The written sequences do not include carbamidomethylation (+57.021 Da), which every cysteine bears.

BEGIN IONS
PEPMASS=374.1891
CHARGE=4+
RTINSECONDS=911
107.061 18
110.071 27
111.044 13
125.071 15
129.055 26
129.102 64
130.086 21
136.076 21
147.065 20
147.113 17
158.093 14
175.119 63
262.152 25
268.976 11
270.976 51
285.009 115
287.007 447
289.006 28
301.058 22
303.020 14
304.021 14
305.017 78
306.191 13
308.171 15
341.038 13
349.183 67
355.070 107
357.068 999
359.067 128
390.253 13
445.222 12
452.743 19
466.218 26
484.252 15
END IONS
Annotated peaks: y_1 +R at 175.119, y_2 +S at 262.152, y_3 +S at 349.183, b_3 +VAH at 308.171, b_8(2+) at 466.218, y_1-NH3 at 158.093, Imm-H at 110.071
Match: VAHVEHEETLSSR
Estimated probability: 90%
PTMs: none; Chemical formula: C62H100N20O23; Mass error: +0.2 ppm; Matched intensity: 9%; Bond coverage: 5 of 12

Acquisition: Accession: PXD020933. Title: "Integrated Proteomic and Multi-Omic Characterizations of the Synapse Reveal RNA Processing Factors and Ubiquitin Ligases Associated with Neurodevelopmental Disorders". Organisms in this study: Homo sapiens and Mus musculus. Recorded for this sample: strain: hiPSC-derived induced neurons; material: induced neurons; time: 3 weeks; extract: postsynaptic density fraction. The proteins were cleaved with trypsin. The measurements used Q Exactive as the mass spectrometer and HCD for fragmentation.